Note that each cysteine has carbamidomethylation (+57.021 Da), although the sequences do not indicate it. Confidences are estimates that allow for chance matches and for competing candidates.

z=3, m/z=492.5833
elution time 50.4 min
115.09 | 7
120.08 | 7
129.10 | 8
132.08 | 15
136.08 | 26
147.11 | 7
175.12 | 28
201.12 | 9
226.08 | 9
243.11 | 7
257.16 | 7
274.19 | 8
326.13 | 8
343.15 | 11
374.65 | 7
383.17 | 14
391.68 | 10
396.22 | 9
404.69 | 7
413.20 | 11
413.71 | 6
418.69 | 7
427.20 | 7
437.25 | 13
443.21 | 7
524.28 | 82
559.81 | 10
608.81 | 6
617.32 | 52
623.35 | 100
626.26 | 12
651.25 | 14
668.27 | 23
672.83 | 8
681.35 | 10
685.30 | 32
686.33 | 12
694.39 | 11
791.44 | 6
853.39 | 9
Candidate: NQN(deam)RGNPAVSYVR, 0.95
Mods: deamidation on N3 | Calculated mass: 1474.7277 Da | Intensity explained: 79% | From protein: IgGFc-binding protein (FCGBP, Q9Y6R7) | Order not fixed by the main ion series: R4-N6
Fragment ions:
115.09 | 7 (none)
120.08 | 7 (none)
129.10 | 8 (none)
132.08 | 15 (none)
136.08 | 26 (Y immonium)
147.11 | 7 (none)
175.12 | 28 (y1)
201.12 | 9 (none)
226.08 | 9 (b2-NH3)
243.11 | 7 (b2)
257.16 | 7 (y2-NH3)
274.19 | 8 (y2)
326.13 | 8 (none)
343.15 | 11 (b6++)
374.65 | 7 (none)
383.17 | 14 (b7-NH3++)
391.68 | 10 (b7++)
396.22 | 9 (y7++)
404.69 | 7 (none)
413.20 | 11 (none)
413.71 | 6 (none)
418.69 | 7 (b8-NH3++)
427.20 | 7 (b8++)
437.25 | 13 (y3)
443.21 | 7 (none)
524.28 | 82 (y4)
559.81 | 10 (y10++)
608.81 | 6 (y11-NH3++)
617.32 | 52 (y11++)
623.35 | 100 (y5)
626.26 | 12 (none)
651.25 | 14 (none)
668.27 | 23 (b6-NH3)
672.83 | 8 (y12-NH3++)
681.35 | 10 (y12++)
685.30 | 32 (b6)
686.33 | 12 (none)
694.39 | 11 (y6)
791.44 | 6 (y7)
853.39 | 9 (b8)

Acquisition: The sample material stems from Homo sapiens. The protein sample was treated with trypsin for digestion. How were the ions fragmented? By HCD.